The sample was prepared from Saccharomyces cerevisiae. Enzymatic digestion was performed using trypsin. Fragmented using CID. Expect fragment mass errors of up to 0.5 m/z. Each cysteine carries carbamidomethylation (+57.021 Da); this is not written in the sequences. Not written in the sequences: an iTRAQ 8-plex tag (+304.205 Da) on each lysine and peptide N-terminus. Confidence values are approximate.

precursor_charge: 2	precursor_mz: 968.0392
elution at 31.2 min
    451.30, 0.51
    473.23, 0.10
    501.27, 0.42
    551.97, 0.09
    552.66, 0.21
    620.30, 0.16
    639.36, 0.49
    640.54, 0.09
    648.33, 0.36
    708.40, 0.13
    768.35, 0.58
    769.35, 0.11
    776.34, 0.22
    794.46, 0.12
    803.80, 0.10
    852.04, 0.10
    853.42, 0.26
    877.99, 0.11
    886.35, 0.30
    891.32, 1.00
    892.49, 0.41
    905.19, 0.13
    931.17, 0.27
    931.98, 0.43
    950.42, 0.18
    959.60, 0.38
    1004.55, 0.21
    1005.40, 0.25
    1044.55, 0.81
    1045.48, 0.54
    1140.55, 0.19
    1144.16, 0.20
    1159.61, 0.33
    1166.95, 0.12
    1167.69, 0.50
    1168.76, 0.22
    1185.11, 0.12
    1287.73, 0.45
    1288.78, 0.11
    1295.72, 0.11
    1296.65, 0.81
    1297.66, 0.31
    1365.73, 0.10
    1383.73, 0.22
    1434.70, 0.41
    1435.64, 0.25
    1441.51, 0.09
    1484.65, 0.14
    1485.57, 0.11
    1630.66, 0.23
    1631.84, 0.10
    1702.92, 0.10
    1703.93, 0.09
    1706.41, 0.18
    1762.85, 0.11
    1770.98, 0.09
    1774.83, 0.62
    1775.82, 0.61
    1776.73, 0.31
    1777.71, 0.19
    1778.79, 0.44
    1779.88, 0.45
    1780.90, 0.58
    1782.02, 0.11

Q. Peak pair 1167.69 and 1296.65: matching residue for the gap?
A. For a gap of 128.96, the match is glutamate (E), with residue mass 129.04.

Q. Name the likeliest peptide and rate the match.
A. PVFQDLYESTK
ID confidence: confident

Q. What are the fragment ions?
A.
ion	m/z
y1	451.30
a2	473.23
b2	501.27
a3	620.30
y3	639.36
y3+i	640.54
b3	648.33
y4	768.35
y4+i	769.35
b4	776.34
b5	891.32
b5+i	892.49
b6	1004.55
y6	1044.55
y6+i	1045.48
y7	1159.61
b7	1167.69
b7+i	1168.76
y8	1287.73
y8+i	1288.78
b8	1296.65
b8+i	1297.66
b9-H2O	1365.73
b9	1383.73
y9	1434.70
y9+i	1435.64
b10	1484.65
b10+i	1485.57

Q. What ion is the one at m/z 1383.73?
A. The ion at m/z 1383.73 is b9, corresponding to the first 9 residues (PVFQDLYES), charge 1+.

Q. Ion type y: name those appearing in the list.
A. y1, y3, y4, y6, y7, y8 and y9.

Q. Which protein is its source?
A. Ketol-acid reductoisomerase, mitochondrial (ILV5, P06168), residues 337 to 347.